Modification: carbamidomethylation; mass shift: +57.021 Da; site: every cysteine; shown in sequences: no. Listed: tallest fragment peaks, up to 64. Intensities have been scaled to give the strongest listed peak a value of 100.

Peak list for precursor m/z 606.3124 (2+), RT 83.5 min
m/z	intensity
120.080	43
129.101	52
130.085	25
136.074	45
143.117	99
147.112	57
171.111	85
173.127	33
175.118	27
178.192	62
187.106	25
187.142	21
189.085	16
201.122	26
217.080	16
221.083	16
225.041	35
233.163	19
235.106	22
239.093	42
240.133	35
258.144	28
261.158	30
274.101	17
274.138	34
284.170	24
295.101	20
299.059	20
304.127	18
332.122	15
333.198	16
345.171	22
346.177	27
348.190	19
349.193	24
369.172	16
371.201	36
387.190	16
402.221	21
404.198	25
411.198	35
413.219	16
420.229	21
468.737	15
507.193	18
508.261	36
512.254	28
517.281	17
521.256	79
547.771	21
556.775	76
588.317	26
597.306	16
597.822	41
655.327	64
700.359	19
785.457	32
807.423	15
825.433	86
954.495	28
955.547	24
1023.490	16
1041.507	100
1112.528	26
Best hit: VASEGLFHSHK (99%)
Modifications: none
Cleavages seen: 9 of 10
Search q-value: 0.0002
From protein: Spectrin alpha chain, erythrocytic 1 (SPTA1, P02549)
Position in protein: 297-307
Species: Homo sapiens
Peptide ends: one end was not made by the enzyme
Identified fragments: 120.080 [imm F] | 129.101 [y1-H2O] | 130.085 [y1-NH3] | 143.117 [a2] | 147.112 [y1] | 171.111 [b2] | 189.085 [int SE-CO] | 217.080 [int SE] | 233.163 [int LF-CO] | 240.133 [b3-H2O] | 258.144 [b3] | 261.158 [int LF] | 274.101 [int SEG] | 284.170 [y2] | 369.172 [b4-H2O] | 371.201 [y3] | 387.190 [b4] | 413.219 [y7(2+)] | 468.737 [y8-H2O(2+)] | 508.261 [y4] | 512.254 [y9-H2O(2+)] | 521.256 [y9(2+)] | 547.771 [y10-H2O(2+)] | 556.775 [y10(2+)] | 597.306 [prec-H2O(2+)] | 655.327 [y5] | 807.423 [y7-H2O] | 825.433 [y7] | 1023.490 [y9-H2O] | 1041.507 [y9]

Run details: The specimen is from Homo sapiens. Proteins were proteolysed with trypsin. Peptide fragmentation: HCD.